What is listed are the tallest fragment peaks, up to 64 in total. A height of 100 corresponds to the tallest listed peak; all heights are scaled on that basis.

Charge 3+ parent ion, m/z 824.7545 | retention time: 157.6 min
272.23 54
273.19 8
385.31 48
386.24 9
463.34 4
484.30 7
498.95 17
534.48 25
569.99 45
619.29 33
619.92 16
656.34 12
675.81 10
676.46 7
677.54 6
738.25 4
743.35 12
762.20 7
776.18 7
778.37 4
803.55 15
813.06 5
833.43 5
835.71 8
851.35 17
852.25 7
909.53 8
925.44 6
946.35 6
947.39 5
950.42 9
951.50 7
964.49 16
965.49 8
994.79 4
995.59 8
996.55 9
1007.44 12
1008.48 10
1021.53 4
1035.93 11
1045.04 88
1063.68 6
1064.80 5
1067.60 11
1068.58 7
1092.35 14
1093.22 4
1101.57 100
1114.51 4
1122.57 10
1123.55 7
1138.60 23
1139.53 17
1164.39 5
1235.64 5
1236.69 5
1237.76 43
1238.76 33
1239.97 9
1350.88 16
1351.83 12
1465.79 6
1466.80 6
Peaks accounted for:
m/z 272.23: y2
m/z 385.31: y3
m/z 484.30: y4
m/z 656.34: y6
m/z 803.55: y7
m/z 950.42: y8
m/z 1007.44: y9
m/z 1122.57: y10
m/z 1235.64: y11
m/z 778.37: b4
m/z 925.44: b5
m/z 996.55: b6
m/z 498.95: b6++
m/z 1067.60: b7
m/z 534.48: b7++
m/z 1138.60: b8
m/z 569.99: b8++
m/z 1237.76: b9
m/z 619.29: b9++
m/z 1350.88: b10
m/z 675.81: b10++
m/z 1465.79: b11
m/z 762.20: b12++
m/z 835.71: b13++
m/z 1092.35: b18-H2O++
m/z 386.24: y3 isotope
m/z 951.50: y8 isotope
m/z 1008.48: y9 isotope
m/z 1068.58: b7 isotope
m/z 1123.55: y10 isotope
m/z 1139.53: b8 isotope
m/z 1238.76: b9 isotope
m/z 1351.83: b10 isotope
m/z 1466.80: b11 isotope
Sequences that fit:
* (+229.16)-YQQEFAAAVLDGFM(+15.99)N(+0.98)GVLPR (0.90)
Calculated monoisotopic mass: 2471.2358 Da; Error: +2.4 ppm; Backbone bonds with an ion: 14 of 19; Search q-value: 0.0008; Taxon: Paratrimastix pyriformis; Order not fixed by the main ion series: Y1-E4, N15-G16, P19-R20

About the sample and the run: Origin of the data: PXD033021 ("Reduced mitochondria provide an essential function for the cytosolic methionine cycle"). The sample was obtained from Paratrimastix pyriformis. Experimental condition: material: cells; tmt channels: differential centrifugation subcellular fractions (LOPIT). Protease used: trypsin. The mass spectrometer used was Orbitrap Fusion, with CID as the fragmentation method. Fragment m/z values are accurate only to about 0.5.